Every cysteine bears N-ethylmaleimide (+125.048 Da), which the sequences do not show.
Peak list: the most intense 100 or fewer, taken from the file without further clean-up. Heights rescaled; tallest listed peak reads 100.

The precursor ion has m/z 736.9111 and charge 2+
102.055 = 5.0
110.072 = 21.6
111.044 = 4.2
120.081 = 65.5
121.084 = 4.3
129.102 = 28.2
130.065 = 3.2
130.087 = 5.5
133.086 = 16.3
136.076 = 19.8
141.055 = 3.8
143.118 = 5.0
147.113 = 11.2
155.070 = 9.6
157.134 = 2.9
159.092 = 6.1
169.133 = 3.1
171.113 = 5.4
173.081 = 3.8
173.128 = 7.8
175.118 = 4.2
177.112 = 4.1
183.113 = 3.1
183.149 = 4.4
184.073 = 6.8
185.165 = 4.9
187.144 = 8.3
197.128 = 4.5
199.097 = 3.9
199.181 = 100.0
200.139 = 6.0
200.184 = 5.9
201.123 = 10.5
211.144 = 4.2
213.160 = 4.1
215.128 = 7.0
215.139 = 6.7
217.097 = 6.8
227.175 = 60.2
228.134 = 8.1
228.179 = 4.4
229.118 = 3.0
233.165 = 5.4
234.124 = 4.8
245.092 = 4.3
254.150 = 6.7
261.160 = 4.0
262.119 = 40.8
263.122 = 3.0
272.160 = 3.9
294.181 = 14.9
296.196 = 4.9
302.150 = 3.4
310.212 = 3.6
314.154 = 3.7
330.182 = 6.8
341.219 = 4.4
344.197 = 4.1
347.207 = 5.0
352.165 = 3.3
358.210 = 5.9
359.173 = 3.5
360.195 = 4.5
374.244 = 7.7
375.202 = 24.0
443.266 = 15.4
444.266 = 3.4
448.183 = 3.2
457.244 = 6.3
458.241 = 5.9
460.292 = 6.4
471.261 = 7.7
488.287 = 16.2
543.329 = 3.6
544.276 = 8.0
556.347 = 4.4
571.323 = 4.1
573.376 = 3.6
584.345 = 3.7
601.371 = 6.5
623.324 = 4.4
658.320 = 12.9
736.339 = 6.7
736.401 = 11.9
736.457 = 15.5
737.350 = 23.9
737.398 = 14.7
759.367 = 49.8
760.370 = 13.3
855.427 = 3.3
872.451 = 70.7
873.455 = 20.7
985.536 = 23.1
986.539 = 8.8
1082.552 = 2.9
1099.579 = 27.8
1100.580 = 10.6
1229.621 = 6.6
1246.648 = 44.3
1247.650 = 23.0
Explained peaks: 147.11 y1 +K | 294.18 y2 +F | 457.24 y3 +Y | 544.28 y4 +S | 658.32 y5 +N | 759.37 y6 +T | 872.45 y7 +I | 985.54 y8 +I | 1099.58 y9 +N | 1246.65 y10 +F | 227.18 b2 +LI | 374.24 b3 +F | 488.29 b4 +N | 601.37 b5 +I | 129.10 y1-H2O | 130.09 y1-NH3 | 855.43 y7-NH3 | 1082.55 y9-NH3 | 1229.62 y10-NH3 | 471.26 b4-NH3 | 584.35 b5-NH3 | 199.18 a2 | 460.29 a4 | 573.38 a5 | 187.14 int(IT-CO) | 197.13 int(IT-H2O) | 200.14 int(NI-CO) | 215.14 int(IT) | 228.13 int(NI) | 233.17 int(IF-CO) | 234.12 int(FN-CO) | 261.16 int(IF) | 262.12 int(FN) | 341.22 int(NII) | 375.20 int(IFN) | 120.08 imm F | 136.08 imm Y | 121.08 imm F M+1 | 200.18 a2 M+1 | 228.18 b2 M+1 | 263.12 int(FN) M+1 | 760.37 y6 M+1 | 873.46 y7 M+1 | 986.54 y8 M+1 | 1100.58 y9 M+1 | 1247.65 y10 M+1
First choice: LIFNIITNSYFK
Est. probability: 99%
Modifications: none; Matched intensity: 70%; Bonds covered: 10 of 11; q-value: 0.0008; Organism: Caenorhabditis elegans; Neutral mass: 1471.808 Da; Specificity: one end was not made by the enzyme; Residues the ladder does not order: none

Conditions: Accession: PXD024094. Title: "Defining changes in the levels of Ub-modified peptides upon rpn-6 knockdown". The sample was sourced from Caenorhabditis elegans. Sample details: material: whole worms; genotype: wild type; time: day 5 of adulthood; extract: diGly (K-ε-GG) peptide enrichment; treatment: rpn-6 RNAi. Protease for the digest: trypsin. Spectra were recorded on Q Exactive HF using HCD fragmentation.